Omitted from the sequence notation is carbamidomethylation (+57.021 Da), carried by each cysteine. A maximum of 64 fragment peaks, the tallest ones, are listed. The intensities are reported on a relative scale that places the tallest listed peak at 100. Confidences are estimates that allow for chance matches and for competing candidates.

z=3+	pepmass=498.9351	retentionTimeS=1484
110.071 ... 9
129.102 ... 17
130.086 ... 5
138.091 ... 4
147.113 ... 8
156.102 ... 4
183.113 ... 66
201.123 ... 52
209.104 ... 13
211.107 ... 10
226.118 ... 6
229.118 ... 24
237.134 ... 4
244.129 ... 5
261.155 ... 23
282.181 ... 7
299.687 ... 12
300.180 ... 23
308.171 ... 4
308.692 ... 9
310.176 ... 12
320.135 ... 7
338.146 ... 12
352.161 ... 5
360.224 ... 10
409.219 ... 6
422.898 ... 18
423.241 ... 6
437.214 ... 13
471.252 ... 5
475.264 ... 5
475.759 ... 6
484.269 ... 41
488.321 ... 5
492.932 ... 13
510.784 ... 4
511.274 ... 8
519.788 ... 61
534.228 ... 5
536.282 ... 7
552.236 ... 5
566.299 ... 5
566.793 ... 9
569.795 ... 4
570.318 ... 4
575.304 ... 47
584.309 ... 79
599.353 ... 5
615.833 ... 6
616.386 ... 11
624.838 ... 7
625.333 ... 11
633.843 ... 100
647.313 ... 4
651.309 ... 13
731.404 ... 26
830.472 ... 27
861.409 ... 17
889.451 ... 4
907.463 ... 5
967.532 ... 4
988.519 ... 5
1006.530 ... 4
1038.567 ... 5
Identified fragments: 110.071 is imm. H, 201.123 is a2, 209.104 is int(AH), 211.107 is b2-H2O, 229.118 is b2, 237.134 is int(HV), 300.180 is y5-NH3²⁺, 308.171 is int(AHV), 308.692 is y5²⁺, 310.176 is b3-H2O, 320.135 is int(EAH-H2O), 338.146 is int(EAH), 352.161 is int(HVD), 360.224 is y3, 422.898 is y11³⁺, 437.214 is int(VEAH), 471.252 is int(VDQK), 475.264 is y8-H2O²⁺, 475.759 is y8-NH3²⁺, 484.269 is y8²⁺, 488.321 is y4, 492.932 is parent-H2O³⁺, 510.784 is y9-H2O²⁺, 511.274 is y9-NH3²⁺, 519.788 is y9²⁺, 575.304 is y10-H2O²⁺, 584.309 is y10²⁺, 599.353 is y5-NH3, 624.838 is y11-H2O²⁺, 625.333 is y11-NH3²⁺, 633.843 is y11²⁺, 647.313 is b6-H2O, 731.404 is y6, 830.472 is y7, 861.409 is b8-H2O, 967.532 is y8, 1038.567 is y9
Ranked matches:
#1 EVVEAHVDQKNKV: 0.99
PTMs: none; Elemental formula: C64H107N19O22; Bonds covered: 9 of 12; Measured neutral mass: 1493.783 Da; Order not fixed by the main ion series: E1-V2, N11-V13

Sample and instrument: The analysed material came from Homo sapiens. For these spectra the fragmentation method was HCD.